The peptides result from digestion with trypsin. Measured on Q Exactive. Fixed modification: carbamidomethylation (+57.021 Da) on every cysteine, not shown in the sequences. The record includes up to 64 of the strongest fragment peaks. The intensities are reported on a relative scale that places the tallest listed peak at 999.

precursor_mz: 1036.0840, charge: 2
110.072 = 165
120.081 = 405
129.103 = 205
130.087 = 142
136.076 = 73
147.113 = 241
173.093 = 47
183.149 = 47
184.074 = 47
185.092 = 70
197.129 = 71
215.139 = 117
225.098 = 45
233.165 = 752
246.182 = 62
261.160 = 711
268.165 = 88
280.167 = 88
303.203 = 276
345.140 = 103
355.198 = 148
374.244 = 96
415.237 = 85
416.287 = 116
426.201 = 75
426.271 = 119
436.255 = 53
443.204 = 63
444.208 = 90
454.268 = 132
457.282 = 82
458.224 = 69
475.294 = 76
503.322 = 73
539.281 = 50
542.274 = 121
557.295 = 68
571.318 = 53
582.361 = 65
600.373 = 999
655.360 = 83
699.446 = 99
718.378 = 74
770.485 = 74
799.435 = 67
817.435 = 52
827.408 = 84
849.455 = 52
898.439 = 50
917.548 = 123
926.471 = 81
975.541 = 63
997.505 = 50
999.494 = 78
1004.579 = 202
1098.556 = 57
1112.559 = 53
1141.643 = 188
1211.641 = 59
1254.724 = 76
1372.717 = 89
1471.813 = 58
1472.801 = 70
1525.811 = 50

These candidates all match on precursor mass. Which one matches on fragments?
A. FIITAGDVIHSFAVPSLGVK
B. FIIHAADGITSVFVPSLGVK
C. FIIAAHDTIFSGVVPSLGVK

A.

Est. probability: 99%
Annotation:
110.07 → immonium H
120.08 → immonium F
129.10 → y1-H2O
130.09 → y1-NH3
147.11 → y1
173.09 → internal TA
185.09 → internal PS
197.13 → internal VP
215.14 → internal IT
225.10 → internal HS
233.17 → a2
246.18 → y2
261.16 → b2
268.17 → internal AVP
303.20 → y3
345.14 → internal TAGD
355.20 → internal AVPS
374.24 → b3
415.24 → internal FAVP
416.29 → y4
443.20 → internal HSFA
454.27 → internal PSLGV
457.28 → b4-H2O
475.29 → b4
503.32 → y5
571.32 → y11^2
582.36 → y6-H2O
600.37 → y6
699.45 → y7
718.38 → b7
770.49 → y8
799.44 → b8-H2O
817.44 → b8
849.46 → y17^2
917.55 → y9
1004.58 → y10
1141.64 → y11
1254.72 → y12
1372.72 → b13
1471.81 → b14